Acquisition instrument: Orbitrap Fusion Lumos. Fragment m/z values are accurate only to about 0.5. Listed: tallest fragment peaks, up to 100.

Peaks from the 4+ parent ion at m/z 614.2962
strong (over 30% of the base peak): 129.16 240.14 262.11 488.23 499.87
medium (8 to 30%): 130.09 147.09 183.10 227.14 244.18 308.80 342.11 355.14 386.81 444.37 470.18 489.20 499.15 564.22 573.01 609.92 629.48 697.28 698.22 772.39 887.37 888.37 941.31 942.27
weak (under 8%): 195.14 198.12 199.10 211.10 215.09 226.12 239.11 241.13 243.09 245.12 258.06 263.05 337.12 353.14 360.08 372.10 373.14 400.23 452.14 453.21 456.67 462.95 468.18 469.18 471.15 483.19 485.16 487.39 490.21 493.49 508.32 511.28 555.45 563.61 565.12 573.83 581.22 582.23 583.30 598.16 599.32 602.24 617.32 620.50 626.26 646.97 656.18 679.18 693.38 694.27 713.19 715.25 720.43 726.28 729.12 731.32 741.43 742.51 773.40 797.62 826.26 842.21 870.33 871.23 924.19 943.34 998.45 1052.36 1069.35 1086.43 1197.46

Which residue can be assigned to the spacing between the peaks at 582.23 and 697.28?
Subtraction gives 115.05, which matches the residue mass of aspartate (D) (115.03).

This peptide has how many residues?
Length: 21 residues.

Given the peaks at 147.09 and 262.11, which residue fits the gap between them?
A residue mass of 115.03, that of aspartate (D), matches the observed gap of 115.02.

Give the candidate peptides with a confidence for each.
* (-nh3)-QVEKNDEDQKIEQDGVKPEDK: 0.99

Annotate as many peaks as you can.
y1-H2O at 129.16 | y1 at 147.09 | a2 at 183.10 | b2 at 211.10 | y2-H2O at 244.18 | y2 at 262.11 | y5++ at 308.80 | y3-H2O at 373.14 | y7++ at 386.81 | y8++ at 444.37 | b4 at 468.18 | y4-H2O at 470.18 | y4 at 488.23 | y4 iso1 at 489.20 | y10++ at 573.01 | b5 at 582.23 | prec-H2O++++ at 609.92 | y11++ at 629.48 | y12++ at 693.38 | b6 at 697.28 | b6 iso1 at 698.22 | b12++ at 720.43 | y7 at 772.39 | y7 iso1 at 773.40 | b7 at 826.26 | y8 at 887.37 | y8 iso1 at 888.37 | b8 at 941.31 | b8 iso1 at 942.27 | y9-NH3 at 998.45 | b9-NH3 at 1052.36 | b9 at 1069.35 | b10 at 1197.46

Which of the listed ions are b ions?
b2, b4, b5, b6, b7, b8, b9, b10 and b12.